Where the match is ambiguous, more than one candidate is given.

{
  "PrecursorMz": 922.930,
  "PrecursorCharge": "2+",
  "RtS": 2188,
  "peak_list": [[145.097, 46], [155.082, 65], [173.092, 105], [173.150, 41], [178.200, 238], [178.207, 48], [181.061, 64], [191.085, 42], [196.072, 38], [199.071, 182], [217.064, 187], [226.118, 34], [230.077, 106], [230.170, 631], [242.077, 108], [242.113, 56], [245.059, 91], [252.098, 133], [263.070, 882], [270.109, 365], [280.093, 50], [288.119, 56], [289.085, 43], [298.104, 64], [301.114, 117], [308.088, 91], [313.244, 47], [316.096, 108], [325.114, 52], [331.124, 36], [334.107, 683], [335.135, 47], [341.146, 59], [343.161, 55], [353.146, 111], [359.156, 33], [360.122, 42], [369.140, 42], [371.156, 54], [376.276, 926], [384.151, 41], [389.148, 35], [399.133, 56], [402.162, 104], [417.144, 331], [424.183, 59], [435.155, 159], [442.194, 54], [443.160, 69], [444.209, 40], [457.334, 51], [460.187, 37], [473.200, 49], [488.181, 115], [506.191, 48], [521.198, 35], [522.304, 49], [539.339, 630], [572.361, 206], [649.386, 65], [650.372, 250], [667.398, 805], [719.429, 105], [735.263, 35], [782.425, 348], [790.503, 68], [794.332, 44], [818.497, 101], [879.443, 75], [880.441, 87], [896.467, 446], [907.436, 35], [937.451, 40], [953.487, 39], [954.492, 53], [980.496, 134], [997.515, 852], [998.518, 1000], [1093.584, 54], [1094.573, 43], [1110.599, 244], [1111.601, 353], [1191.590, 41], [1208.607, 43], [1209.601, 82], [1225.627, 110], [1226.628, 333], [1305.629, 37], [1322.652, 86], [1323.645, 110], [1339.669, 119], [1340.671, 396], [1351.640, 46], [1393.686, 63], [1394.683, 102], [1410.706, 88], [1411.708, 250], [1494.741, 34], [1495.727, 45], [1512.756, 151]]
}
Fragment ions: 376.276 (y1 +K[TMT6plex]), 539.339 (y2 +Y), 667.398 (y3 +Q), 782.425 (y4 +D), 896.467 (y5 +N), 997.515 (y6 +T), 1110.599 (y7 +I), 1225.627 (y8 +D), 1339.669 (y9 +N), 1410.706 (y10 +A), 263.070 (b2 +M[Oxidation]D), 334.107 (b3 +A), 435.155 (b4 +T), 506.191 (b5 +A), 735.263 (b7 +ND), 649.386 (y3-H2O), 650.372 (y3-NH3), 879.443 (y5-NH3), 980.496 (y6-NH3), 1208.607 (y8-NH3), 1322.652 (y9-NH3), 1393.686 (y10-NH3), 1494.741 (y11-NH3), 199.071 (b2-CH4SO), 245.059 (b2-H2O), 270.109 (b3-CH4SO), 316.096 (b3-H2O), 371.156 (b4-CH4SO), 417.144 (b4-H2O), 442.194 (b5-CH4SO), 488.181 (b5-H2O), 145.097 (internal AT-CO), 155.082 (internal AT-H2O), 173.092 (internal AT), 230.077 (internal ND), 288.119 (internal DAT), 301.114 (internal AND), 331.124 (internal TND), 343.161 (internal NDI), 359.156 (internal DATA), 402.162 (internal TAND), 444.209 (internal NDIT), 521.198 (internal NDQY), 230.170 (tag ion), 998.518 (y6 M+1), 1323.645 (y9-NH3 M+1), 1394.683 (y10-NH3 M+1)
Candidate sequences:
- M[Oxidation]DATANDITNDQYK[TMT6plex]: 99%
Modifications: oxidation on M1 and a TMT 6/10/11-plex tag on K14
Theoretical neutral mass: 1843.8461 Da
Bond coverage: 12 of 13
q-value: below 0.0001
Species: Mus musculus
Observed mass: 1843.845 Da
Stretches of unproven order: M1-D2

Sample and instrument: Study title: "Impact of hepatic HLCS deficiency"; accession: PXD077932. Material from Mus musculus was analysed. Sample details: run type: fraction series; material: liver; genotype: Hlcs floxed; time: 24 h fasted; tmt mix: eGFP-injected control and iCre-injected Hlcs liver knockout; fraction: 16. Protein cleavage by trypsin. The fragmentation method was HCD, and the measurements were made on Orbitrap Fusion Lumos.